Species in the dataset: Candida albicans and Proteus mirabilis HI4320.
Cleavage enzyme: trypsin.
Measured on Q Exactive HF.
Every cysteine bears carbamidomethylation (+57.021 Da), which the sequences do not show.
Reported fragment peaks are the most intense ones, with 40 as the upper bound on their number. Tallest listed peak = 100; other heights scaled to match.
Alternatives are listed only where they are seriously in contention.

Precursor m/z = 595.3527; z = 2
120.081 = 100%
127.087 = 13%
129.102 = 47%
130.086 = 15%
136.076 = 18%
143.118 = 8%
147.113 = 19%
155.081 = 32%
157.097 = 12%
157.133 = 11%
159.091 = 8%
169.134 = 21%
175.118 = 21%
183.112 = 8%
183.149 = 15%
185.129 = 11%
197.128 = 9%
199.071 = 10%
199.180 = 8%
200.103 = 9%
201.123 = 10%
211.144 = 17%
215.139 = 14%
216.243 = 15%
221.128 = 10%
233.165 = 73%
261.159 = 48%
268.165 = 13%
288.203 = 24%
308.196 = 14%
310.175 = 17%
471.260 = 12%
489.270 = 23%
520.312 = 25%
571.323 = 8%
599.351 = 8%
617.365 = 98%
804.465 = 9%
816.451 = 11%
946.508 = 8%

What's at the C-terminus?
Lysine, symbol K.

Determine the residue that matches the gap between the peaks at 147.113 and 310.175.
Observed 163.062, residue mass 163.063, matched to tyrosine (Y).

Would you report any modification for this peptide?
None.

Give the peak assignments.
y1+ +K: 147.113
y2+ +Y: 310.175
y4+ +PL: 520.312
y5+ +P: 617.365
b2+ +IF: 261.159
y1-H2O+: 129.102
y1-NH3+: 130.086
a2+: 233.165
IA-CO internal: 157.133
PL-CO internal: 183.149
IA internal: 185.129
AQ internal: 200.103
PL internal: 211.144
PPL internal: 308.196
PPLY internal: 471.260
Imm-F: 120.081
Imm-Y: 136.076

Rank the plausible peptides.
IFIAQPPLYK
ID confidence: 0.99
Next best: -

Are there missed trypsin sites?
Zero missed sites.

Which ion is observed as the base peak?
m/z 120.081, ion Imm-F, the immonium ion of phenylalanine.

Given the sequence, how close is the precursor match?
Error +0.1 ppm vs. calculated m/z 595.3526.

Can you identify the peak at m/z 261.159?
The peak at m/z 261.159 is assigned to b2+, which represents the first 2 residues (IF), charge 1+.